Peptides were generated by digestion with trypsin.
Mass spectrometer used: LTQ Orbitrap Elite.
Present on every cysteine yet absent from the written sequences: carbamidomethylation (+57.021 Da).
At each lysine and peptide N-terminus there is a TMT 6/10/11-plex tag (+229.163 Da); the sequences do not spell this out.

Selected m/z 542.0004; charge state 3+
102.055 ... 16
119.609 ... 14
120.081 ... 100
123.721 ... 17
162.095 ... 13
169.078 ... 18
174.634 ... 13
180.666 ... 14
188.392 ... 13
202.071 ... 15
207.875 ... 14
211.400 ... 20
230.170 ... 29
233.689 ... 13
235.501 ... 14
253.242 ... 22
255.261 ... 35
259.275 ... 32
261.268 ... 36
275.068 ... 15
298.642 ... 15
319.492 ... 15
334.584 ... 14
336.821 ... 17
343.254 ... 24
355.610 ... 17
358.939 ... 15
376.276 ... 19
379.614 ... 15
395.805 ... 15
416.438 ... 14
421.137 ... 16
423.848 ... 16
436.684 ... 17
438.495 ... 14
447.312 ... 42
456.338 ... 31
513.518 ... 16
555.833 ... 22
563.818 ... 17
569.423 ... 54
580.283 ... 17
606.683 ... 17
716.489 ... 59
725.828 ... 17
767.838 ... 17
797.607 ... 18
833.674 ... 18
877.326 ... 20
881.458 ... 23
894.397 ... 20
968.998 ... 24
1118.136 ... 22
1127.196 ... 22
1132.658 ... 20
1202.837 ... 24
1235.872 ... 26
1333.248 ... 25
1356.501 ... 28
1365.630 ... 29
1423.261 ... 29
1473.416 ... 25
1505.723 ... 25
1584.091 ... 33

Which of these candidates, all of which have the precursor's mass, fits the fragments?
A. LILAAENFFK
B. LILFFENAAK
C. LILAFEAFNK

B: LILFFENAAK.

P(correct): 0.99
Interpreted peaks: 376.276 (y1), 447.312 (y2), 343.254 (b1), 456.338 (b2), 569.423 (b3), 716.489 (b4), 102.055 (E immonium), 120.081 (F immonium), 230.170 (tag ion)